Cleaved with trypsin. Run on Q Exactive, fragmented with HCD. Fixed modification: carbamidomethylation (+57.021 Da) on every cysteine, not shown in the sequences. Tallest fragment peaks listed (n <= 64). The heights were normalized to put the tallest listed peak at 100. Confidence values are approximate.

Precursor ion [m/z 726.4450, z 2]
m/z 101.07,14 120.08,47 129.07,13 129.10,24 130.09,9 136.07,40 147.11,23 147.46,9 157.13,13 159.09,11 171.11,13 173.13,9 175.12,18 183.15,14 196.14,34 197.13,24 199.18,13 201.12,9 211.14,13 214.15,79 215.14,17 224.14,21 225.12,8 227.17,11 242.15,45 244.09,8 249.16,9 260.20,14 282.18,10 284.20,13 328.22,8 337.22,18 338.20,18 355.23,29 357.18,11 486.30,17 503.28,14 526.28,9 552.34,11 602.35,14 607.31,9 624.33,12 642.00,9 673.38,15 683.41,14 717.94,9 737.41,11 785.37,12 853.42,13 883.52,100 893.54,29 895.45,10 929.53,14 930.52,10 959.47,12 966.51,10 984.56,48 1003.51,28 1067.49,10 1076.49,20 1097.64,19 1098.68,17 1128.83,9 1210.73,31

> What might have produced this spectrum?
QILLTPLAVNEIK
Reliability: 99%

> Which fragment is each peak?
101.07 = a1, 129.10 = y1-H2O, 130.09 = y1-NH3, 147.11 = y1, 171.11 = internal AV, 183.15 = internal PL-CO, 197.13 = internal LT-H2O, 199.18 = internal IL-CO, 211.14 = internal PL, 214.15 = a2, 215.14 = internal LT, 224.14 = b2-H2O, 225.12 = b2-NH3, 227.17 = internal IL, 242.15 = b2, 244.09 = internal NE, 260.20 = y2, 282.18 = internal PLA, 284.20 = internal LAV, 337.22 = b3-H2O, 338.20 = b3-NH3, 355.23 = b3, 357.18 = internal NEI, 503.28 = y4, 552.34 = b5-NH3, 602.35 = y5, 624.33 = internal PLAVNE, 673.38 = y6, 717.94 = prec-NH3++, 883.52 = y8, 984.56 = y9, 1097.64 = y10, 1210.73 = y11

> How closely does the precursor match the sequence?
The m/z should be 726.4452 in theory, so the error is -0.3 ppm.

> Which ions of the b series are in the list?
b2 and b3.